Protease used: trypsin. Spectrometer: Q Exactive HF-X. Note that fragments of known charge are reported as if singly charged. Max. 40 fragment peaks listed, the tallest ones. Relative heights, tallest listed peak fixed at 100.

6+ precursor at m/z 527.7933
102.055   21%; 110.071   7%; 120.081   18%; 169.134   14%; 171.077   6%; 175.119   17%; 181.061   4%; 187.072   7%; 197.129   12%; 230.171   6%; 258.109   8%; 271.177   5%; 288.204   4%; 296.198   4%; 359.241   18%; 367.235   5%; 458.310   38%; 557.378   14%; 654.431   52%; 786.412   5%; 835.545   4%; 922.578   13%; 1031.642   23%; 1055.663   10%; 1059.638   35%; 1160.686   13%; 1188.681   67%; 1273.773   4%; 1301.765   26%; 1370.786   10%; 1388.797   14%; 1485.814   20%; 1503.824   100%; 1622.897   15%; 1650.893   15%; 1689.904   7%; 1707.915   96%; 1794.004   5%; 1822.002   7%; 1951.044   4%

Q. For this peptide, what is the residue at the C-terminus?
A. Arginine, i.e. R.

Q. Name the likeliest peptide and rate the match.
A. (tmt)-K(tmt)TFSHELSDFGLESTAGEIPVVAIR 0.99

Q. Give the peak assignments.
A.
1503.82,b9
1707.92,b11
1188.68,b6
654.43,y6
458.31,y4
1059.64,b5
1301.77,b7
1031.64,a5
102.06,immonium E
1485.81,b9-H2O
120.08,immonium F
359.24,y3
175.12,y1
1650.89,b10
1622.90,a10
557.38,y5
1388.80,b8
169.13,internal PV-CO
922.58,b4
1160.69,a6
197.13,internal PV
1370.79,b8-H2O
258.11,internal AGE
1689.90,b11-H2O
110.07,immonium H
187.07,internal GE
230.17,tag ion
271.18,y2-NH3
367.24,internal PVVA
1273.77,a7
835.55,b3
296.20,internal PVV
288.20,y2

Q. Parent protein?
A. Protein disulfide-isomerase A3 (PDIA3, P30101), residues 305 to 329.

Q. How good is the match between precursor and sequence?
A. Referenced to the computed m/z of 527.7935, the error is -0.4 ppm.

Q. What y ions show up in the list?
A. y1, y2, y3, y4, y5 and y6.